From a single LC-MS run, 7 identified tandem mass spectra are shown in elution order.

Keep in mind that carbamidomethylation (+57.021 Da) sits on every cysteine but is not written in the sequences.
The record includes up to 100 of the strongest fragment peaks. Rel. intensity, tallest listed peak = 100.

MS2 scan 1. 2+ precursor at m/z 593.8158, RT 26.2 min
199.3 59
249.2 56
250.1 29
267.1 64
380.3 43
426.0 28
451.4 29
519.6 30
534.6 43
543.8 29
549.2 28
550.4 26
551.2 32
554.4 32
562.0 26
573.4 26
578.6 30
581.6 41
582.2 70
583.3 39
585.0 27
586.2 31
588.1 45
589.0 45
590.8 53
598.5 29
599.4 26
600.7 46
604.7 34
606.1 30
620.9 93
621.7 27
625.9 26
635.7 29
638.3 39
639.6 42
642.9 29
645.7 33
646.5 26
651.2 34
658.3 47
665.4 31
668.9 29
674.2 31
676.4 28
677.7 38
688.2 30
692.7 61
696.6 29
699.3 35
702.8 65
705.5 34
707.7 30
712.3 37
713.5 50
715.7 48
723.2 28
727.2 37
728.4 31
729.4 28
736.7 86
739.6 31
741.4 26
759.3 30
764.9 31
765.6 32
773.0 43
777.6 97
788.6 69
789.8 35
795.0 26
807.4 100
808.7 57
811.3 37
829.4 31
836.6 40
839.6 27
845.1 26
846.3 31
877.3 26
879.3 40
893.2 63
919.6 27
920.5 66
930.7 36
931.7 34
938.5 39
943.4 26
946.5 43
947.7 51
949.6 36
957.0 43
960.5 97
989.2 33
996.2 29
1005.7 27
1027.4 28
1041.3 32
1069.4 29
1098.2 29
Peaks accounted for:
m/z 665.4: y5
m/z 807.4: y7 +AA
m/z 920.5: y8 +L
m/z 267.1: b2 +EH
m/z 380.3: b3 +L
m/z 249.2: b2-H2O
m/z 451.4: y3 or b4
m/z 585.0: prec-H2O 2+
Putative peptide: EHLAAVDYLR (confidence 90%)

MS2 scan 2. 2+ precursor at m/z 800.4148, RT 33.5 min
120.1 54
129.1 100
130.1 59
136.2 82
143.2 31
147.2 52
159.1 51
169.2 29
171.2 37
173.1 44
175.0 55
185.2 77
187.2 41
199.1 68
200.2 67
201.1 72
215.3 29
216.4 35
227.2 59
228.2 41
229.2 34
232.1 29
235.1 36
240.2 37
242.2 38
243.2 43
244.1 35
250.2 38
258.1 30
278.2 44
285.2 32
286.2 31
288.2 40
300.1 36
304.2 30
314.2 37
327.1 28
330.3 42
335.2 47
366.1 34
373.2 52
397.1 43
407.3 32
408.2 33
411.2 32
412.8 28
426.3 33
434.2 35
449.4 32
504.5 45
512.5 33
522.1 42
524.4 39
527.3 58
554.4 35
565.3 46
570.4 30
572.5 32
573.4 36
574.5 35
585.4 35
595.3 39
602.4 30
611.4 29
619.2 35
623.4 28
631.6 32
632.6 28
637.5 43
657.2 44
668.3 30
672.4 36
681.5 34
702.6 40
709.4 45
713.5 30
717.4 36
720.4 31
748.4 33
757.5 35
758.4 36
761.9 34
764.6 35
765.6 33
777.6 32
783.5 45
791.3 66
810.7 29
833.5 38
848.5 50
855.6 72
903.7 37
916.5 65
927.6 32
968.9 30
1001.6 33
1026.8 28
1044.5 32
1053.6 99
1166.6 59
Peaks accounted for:
m/z 175.0: y1 +R
m/z 702.6: y6
m/z 916.5: y8 +DV
m/z 1053.6: y9 +H
m/z 527.3: y9 2+
m/z 1166.6: y10 +L
m/z 278.2: b2 +NY
m/z 335.2: b3 +G
m/z 434.2: b4 +V
m/z 713.5: b13 2+
m/z 250.2: a2
m/z 791.3: prec-H2O 2+
m/z 136.2: immonium Y
Putative peptide: NYGVLHDVQALTNR (confidence 99%)

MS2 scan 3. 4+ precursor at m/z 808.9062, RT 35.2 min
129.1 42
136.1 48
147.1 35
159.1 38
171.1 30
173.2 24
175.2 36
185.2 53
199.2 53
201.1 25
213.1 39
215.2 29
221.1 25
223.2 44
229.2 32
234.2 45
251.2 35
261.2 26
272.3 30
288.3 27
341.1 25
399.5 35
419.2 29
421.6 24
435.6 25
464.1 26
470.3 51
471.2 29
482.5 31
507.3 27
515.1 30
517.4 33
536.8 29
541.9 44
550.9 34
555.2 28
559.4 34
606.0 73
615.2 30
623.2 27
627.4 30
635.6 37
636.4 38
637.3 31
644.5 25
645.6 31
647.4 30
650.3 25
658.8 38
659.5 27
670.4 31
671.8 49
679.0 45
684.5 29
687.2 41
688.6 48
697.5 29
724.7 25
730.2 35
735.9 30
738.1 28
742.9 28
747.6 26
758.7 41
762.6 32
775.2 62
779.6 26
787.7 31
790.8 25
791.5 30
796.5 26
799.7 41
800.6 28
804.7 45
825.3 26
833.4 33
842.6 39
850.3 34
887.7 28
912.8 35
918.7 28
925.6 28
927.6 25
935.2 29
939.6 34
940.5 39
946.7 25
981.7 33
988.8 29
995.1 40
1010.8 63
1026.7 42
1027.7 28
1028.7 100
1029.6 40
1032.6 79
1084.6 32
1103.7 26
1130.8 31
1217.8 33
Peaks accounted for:
m/z 175.2: y1 +R
m/z 1028.7: y9
m/z 515.1: y9 2+
m/z 775.2: y14 2+
m/z 925.6: y17 2+ +GED
m/z 1010.8: y19 2+ +GL
m/z 995.1: y27 3+
m/z 251.2: b2 +HI
m/z 507.3: b8 2+
m/z 550.9: b9 2+ +S
m/z 735.9: b20 3+
m/z 223.2: a2
m/z 288.3: y2 or y5 2+
m/z 647.4: y11 2+ or b18 3+
m/z 804.7: prec-H2O 4+
m/z 136.1: immonium Y
m/z 1029.6: y9 13C
Putative peptide: HIFVYTHDSIGLGEDGPTHQPVEQLSSLR (confidence 99%)

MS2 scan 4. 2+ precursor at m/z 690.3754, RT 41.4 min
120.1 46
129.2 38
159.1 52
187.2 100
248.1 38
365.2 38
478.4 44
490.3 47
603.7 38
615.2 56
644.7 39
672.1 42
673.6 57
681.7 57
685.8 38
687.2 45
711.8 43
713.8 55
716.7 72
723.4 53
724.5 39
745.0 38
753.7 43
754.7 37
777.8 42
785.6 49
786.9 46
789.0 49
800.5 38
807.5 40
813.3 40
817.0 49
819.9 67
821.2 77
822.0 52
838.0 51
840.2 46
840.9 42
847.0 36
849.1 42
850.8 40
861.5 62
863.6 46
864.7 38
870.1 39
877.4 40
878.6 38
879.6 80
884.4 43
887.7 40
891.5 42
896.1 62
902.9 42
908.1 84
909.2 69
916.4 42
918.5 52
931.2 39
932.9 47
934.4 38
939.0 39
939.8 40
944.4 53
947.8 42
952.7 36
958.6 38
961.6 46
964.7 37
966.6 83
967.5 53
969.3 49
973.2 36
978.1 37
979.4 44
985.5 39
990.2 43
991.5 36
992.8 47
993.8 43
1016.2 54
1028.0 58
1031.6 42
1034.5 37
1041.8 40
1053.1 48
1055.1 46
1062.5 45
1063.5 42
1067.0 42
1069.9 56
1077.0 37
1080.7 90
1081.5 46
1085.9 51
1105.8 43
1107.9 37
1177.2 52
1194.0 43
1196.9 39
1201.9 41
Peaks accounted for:
m/z 248.1: y2 +TK
m/z 490.3: y4 +EI
m/z 879.6: y7 +YLI
m/z 966.6: y8 +S
m/z 1080.7: y9 +N
m/z 187.2: b2 +GE
m/z 129.2: y1-H2O
m/z 159.1: a2
m/z 681.7: prec-H2O 2+
m/z 967.5: y8 13C
Putative peptide: GELNSYLIEITK (confidence 90%)

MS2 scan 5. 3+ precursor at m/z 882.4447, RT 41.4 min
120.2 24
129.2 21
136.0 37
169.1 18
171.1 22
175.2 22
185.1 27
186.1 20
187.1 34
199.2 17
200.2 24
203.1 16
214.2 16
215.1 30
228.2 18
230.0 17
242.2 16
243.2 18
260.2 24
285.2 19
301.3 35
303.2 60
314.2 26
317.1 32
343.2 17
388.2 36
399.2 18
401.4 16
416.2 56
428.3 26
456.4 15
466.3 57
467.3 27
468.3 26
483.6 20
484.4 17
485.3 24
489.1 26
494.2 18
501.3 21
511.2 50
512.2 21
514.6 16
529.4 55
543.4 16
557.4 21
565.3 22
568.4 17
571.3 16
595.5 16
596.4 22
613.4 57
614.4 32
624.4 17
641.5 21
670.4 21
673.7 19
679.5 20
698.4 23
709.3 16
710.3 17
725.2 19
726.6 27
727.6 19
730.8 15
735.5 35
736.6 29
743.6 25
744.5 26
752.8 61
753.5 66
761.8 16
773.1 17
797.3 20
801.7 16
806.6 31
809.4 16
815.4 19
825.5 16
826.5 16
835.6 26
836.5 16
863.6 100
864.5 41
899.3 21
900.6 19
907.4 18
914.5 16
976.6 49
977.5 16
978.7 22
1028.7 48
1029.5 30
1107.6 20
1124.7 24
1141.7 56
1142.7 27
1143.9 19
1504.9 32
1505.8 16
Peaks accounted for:
m/z 303.2: y2 +HF
m/z 466.3: y3 +Y
m/z 565.3: y4 +V
m/z 735.5: y6 +GI
m/z 806.6: y7 +A
m/z 863.6: y8 +G
m/z 976.6: y9 +I
m/z 596.4: y11 2+ +NT
m/z 1504.9: y14 +PTD
m/z 752.8: y14 2+
m/z 203.1: b2 +SD
m/z 317.1: b3 +N
m/z 416.2: b4 +V
m/z 529.4: b5 +I
m/z 914.5: b8 +KEQ
m/z 1028.7: b9 +N
m/z 1141.7: b10 +I
m/z 670.4: b12 2+ +PT
m/z 835.6: b15 2+ +DNT
m/z 185.1: b2-H2O
m/z 399.2: b4-NH3
m/z 175.2: a2
m/z 501.3: a5
m/z 809.4: y15 2+ or y22-H2O 3+
m/z 120.2: immonium F
m/z 136.0: immonium Y
m/z 864.5: y8 13C
m/z 977.5: y9 13C
m/z 1029.5: b9 13C
m/z 1142.7: b10 13C
m/z 1505.8: y14 13C
Putative peptide: SDNVIKEQNIPTDNTIGAGIVYHF (confidence 99%)

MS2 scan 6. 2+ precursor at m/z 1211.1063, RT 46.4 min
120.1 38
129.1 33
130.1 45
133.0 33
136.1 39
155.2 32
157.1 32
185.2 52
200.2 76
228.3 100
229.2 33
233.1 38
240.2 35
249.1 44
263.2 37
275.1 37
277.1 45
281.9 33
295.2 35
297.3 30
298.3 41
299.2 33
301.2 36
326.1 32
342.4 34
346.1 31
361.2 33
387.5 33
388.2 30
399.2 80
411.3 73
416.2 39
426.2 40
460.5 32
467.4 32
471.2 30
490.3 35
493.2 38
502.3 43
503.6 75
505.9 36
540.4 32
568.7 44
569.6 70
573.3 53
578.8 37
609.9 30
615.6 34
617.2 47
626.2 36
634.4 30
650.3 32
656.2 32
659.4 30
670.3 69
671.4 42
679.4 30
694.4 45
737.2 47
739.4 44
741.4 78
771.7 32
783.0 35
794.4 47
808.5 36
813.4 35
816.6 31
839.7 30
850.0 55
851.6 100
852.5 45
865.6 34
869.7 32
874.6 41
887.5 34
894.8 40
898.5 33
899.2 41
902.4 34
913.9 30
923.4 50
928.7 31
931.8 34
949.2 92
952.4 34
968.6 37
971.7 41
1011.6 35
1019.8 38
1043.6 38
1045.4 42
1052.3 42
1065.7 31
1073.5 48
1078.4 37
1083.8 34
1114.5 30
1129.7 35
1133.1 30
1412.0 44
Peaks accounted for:
m/z 670.3: y6
m/z 741.4: y7 +A
m/z 968.6: y9 +NI
m/z 851.6: y15 2+
m/z 1129.7: y20 2+
m/z 277.1: b2 +YI
m/z 493.2: b4 +ES
m/z 1011.6: b8
m/z 157.1: y1-H2O
m/z 388.2: b3-H2O
m/z 249.1: a2
Putative peptide: YIESQVYQSILENIASEHAAR (confidence 90%)

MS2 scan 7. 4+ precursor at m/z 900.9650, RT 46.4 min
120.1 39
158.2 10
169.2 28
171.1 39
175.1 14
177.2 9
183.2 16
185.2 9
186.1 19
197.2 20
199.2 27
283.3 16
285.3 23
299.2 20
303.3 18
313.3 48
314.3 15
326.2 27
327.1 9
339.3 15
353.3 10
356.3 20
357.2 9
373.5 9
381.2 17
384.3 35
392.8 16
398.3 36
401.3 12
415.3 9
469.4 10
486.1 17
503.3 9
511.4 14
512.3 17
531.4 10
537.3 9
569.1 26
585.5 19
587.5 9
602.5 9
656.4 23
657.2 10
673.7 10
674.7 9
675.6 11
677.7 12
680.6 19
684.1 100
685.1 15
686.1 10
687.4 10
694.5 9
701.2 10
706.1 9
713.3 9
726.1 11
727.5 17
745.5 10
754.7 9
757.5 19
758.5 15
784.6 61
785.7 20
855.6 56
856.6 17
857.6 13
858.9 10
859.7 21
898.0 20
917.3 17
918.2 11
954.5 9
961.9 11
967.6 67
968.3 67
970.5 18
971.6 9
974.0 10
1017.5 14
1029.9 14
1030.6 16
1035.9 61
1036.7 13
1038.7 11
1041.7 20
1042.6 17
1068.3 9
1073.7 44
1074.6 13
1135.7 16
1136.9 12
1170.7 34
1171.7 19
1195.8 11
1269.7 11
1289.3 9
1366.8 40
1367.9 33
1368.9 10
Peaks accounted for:
m/z 303.3: y2 +RK
m/z 531.4: y4 +ID
m/z 687.4: y6 +GV
m/z 784.6: y7 +P
m/z 392.8: y7 2+
m/z 855.6: y8 +A
m/z 970.5: y9 +D
m/z 1041.7: y10 +A
m/z 1170.7: y11 +E
m/z 1269.7: y12 +V
m/z 1366.8: y13 +P
m/z 684.1: y13 2+
m/z 917.3: y17 2+
m/z 974.0: y18 2+ +N
m/z 1195.8: y22 2+
m/z 967.6: y27 3+
m/z 1073.7: y30 3+ +LGF
m/z 199.2: b2 +VV
m/z 313.3: b3 +N
m/z 384.3: b4 +A
m/z 401.3: y3-NH3
m/z 537.3: b6-NH3
m/z 171.1: a2
m/z 356.3: a4
m/z 469.4: a5
m/z 285.3: a3 or y2-H2O
m/z 1035.9: y29 3+ or b20-H2O 2+
m/z 120.1: immonium F
m/z 785.7: y7 13C
m/z 856.6: y8 13C
m/z 971.6: y9 13C
m/z 1171.7: y11 13C
m/z 1367.9: y13 13C
Putative peptide: VVNALGFPIDGKDSIQNDGFFPVEADAPGVIDRK (confidence 99%)

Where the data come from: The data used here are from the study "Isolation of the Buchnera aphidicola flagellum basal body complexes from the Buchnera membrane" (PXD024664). The specimen is from Buchnera aphidicola str. APS (Acyrthosiphon pisum). Buchnera cells isolated from pea aphids, lysed (lysozyme, EDTA, Triton, DNase), pH 10, 5000g spins, 30,000g pellet in TET buffer; SDS-PAGE bands excised; C18 nanoLC-MS/MS on Orbitrap Fusion, HCD; SEQUEST/Proteome Discoverer. The sample: strain: APS (symbiont of Acyrthosiphon pisum); material: Buchnera cells isolated from pea aphids; host: Acyrthosiphon pisum line LSR1, 4th instar. The proteins underwent trypsin digestion. Acquisition instrument: Orbitrap Fusion. The fragment scans are low resolution (about ±0.5 m/z).